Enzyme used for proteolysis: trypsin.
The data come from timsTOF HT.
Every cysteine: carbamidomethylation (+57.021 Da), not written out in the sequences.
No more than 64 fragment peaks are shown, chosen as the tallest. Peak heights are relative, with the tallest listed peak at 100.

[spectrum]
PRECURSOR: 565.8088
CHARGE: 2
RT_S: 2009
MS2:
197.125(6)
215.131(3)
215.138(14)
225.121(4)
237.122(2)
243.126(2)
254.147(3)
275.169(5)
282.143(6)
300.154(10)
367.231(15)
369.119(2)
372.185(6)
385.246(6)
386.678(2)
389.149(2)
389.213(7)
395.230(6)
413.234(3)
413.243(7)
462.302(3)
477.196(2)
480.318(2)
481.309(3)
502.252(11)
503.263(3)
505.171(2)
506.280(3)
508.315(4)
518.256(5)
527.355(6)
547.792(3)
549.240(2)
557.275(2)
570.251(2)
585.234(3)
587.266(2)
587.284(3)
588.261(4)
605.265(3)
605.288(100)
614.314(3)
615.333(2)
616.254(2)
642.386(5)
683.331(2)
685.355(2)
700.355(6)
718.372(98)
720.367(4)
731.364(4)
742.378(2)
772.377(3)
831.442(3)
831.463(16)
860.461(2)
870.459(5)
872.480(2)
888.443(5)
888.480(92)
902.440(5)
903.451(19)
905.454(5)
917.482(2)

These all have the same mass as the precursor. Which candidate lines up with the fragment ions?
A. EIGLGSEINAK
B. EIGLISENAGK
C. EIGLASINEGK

B

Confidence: high
Peak assignments: 605.288 [y6+], 718.372 [y7+], 888.480 [y9+], 831.463 [y8+], 215.138 [a2+], 300.154 [b3+], 413.243 [b4+], 389.213 [y4+], 372.185 [y4-NH3+], 395.230 [b4-H2O+], 700.355 [y7-H2O+], 385.246 [a4+], 282.143 [b3-H2O+], 870.459 [y9-H2O+], 275.169 [y3+], 518.256 [y5+], 225.121 [b2-H2O+], 508.315 [b5-H2O+], 588.261 [y6-NH3+], 587.284 [y6-H2O+]